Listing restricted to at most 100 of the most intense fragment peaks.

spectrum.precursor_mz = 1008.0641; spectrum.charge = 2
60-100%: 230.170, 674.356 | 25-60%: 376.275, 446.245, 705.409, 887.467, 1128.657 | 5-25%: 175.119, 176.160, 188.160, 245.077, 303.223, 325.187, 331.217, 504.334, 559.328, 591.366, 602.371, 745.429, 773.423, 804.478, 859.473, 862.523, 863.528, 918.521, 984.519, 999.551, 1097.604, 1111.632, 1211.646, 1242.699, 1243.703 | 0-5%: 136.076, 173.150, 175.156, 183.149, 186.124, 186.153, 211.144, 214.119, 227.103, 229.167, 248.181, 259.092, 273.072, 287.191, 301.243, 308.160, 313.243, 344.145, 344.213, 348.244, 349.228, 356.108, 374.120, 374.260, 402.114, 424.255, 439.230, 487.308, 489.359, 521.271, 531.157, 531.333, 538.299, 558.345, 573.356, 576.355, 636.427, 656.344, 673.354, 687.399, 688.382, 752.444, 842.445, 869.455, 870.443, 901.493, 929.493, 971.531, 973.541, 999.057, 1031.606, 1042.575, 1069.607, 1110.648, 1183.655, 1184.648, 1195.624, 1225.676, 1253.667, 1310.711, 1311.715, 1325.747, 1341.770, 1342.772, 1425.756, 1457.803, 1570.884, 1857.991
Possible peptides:
* (+229.16)-TDLDVNPINVNSQK(+229.16), near certain
Modifications: a TMT 6/10/11-plex tag on the N-terminus and a TMT 6/10/11-plex tag on K14 | Elemental formula: C81[13C]8H149N21[15N]2O29 | Monoisotopic mass: 2014.1101 Da | Backbone bonds with an ion: 13 of 13 | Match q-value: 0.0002 | Protein: Sulfhydryl oxidase (Alr, C0PVB3) | Precursor neutral mass: 2014.114 Da | Order not fixed by the main ion series: none
Labelled peaks: 183.149 is int. PI-CO, 186.124 is int. VN-CO, 211.144 is int. PI, 214.119 is int. VN, 230.170 is cleaved tag, 303.223 is a1, 325.187 is int. NPI, 331.217 is b1, 344.145 is int. DLD, 376.275 is y1, 424.255 is int. VNPI, 439.230 is int. NPIN, 446.245 is b2, 487.308 is y2-NH3, 504.334 is y2, 531.333 is a3, 538.299 is int. PINVN, 559.328 is b3, 573.356 is y3-H2O, 591.366 is y3, 656.344 is b4-H2O, 674.356 is b4, 687.399 is y4-H2O, 688.382 is y4-NH3, 705.409 is y4, 745.429 is a5, 773.423 is b5, 804.478 is y5, 859.473 is a6, 869.455 is b6-H2O, 870.443 is b6-NH3, 887.467 is b6, 901.493 is y6-NH3, 918.521 is y6, 984.519 is b7, 999.057 is precursor-H2O++, 999.551 is precursor-NH3++, 1031.606 is y7, 1069.607 is a8, 1097.604 is b8, 1110.648 is y8-H2O, 1111.632 is y8-NH3, 1128.657 is y8, 1183.655 is a9, 1211.646 is b9, 1225.676 is y9-NH3, 1242.699 is y9, 1243.703 is y9 iso1, 1310.711 is b10, 1311.715 is b10 iso1, 1341.770 is y10, 1342.772 is y10 iso1

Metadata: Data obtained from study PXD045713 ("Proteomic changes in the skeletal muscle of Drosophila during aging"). Derived from Drosophila melanogaster. Sample conditions: run type: fraction series; strain: w1118; material: thorax (skeletal muscle), male; mixed conditions: age 1 week and 8 weeks; fraction: 14. The proteins underwent trypsin digestion. Fragmentation by HCD; spectra measured on Orbitrap Fusion.